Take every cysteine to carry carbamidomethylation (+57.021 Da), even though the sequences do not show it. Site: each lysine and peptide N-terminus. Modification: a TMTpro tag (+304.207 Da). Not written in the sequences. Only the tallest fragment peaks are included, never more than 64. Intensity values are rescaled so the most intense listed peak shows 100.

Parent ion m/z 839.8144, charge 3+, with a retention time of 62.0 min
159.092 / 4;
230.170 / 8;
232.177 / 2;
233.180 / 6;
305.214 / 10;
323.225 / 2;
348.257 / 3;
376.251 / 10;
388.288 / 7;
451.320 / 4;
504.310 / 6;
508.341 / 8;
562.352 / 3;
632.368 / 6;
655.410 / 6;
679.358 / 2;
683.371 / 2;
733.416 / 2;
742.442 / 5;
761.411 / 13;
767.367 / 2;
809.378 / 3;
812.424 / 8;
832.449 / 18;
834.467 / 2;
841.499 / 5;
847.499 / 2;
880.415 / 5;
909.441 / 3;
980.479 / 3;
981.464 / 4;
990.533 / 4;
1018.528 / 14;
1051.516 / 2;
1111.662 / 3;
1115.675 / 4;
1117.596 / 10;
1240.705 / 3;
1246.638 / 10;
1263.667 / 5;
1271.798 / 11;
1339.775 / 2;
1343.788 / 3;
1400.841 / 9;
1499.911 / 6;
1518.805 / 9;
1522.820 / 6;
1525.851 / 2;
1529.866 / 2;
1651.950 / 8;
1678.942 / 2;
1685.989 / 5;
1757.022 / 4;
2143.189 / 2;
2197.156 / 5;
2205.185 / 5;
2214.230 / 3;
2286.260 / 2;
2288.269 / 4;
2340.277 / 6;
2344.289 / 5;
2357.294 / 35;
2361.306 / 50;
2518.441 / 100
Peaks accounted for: 159.092 is Imm-W; 305.214 is cleaved tag; 348.257 is a1; 376.251 is b1; 451.320 is y1; 504.310 is b2; 508.341 is y2; 632.368 is b3; 655.410 is y3; 733.416 is a4; 742.442 is y4; 761.411 is b4; 832.449 is b5; 847.499 is int WVEK; 990.533 is a6; 1018.528 is b6; 1117.596 is b7; 1246.638 is b8; 1271.798 is y6; 1400.841 is y7; 1499.911 is y8; 1678.942 is b9; 1685.989 is y9; 1757.022 is y10
Top candidate: AQQEAWVEKPSFGK
Match confidence: 99%
Mods: only the fixed ones
Chemical formula: C97[13C]21H184N22[15N]6O31
Share of listed intensity explained: 34%
Cleavages seen: 13 of 13
Organism: Rattus norvegicus
Measured neutral mass: 2516.421 Da
Order taken from the database: none

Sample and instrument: This sample is of Rattus norvegicus origin. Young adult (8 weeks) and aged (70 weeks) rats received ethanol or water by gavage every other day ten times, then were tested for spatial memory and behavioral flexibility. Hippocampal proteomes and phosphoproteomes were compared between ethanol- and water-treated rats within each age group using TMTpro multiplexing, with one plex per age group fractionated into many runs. Experimental condition: material: hippocampus; time: aged (70 weeks old at start); tmt mix: ethanol gavage and water gavage rats; fraction: 8. Digestion enzyme: trypsin. The mass spectrometer was Q Exactive HF.